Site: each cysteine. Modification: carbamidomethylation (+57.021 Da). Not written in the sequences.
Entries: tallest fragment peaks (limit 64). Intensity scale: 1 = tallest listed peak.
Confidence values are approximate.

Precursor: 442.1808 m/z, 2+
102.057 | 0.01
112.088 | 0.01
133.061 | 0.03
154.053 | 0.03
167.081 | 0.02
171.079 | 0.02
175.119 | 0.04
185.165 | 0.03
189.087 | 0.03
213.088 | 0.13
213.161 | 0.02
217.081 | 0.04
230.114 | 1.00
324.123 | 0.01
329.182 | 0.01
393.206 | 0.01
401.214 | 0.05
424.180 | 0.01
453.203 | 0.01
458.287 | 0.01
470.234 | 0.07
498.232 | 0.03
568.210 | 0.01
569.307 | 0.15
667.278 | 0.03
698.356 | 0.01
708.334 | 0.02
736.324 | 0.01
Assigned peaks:
- y1 +R, 175.119
- y3 +PE, 401.214
- y4 +S[Phospho], 568.210
- y5 +V, 667.278
- b2 +SE, 217.081
- y4-H3PO4, 470.234
- y5-H3PO4, 569.307
- a2, 189.087
- imm R-NH3, 112.088
First choice: SEVS[Phospho]PER
Probability correct: 99%
Monoisotopic mass: 882.3484 Da
Precursor mass error: -1.6 ppm
Matched intensity: 23%
Backbone bonds with an ion: 4 of 6
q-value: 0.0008
Observed mass: 882.347 Da
Residues the ladder does not order: S1-E2, P5-E6

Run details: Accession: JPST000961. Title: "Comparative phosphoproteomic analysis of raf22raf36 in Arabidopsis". The sample comes from Arabidopsis thaliana. Protein cleavage by trypsin. The mass spectrometer used for acquisition was TripleTOF 5600.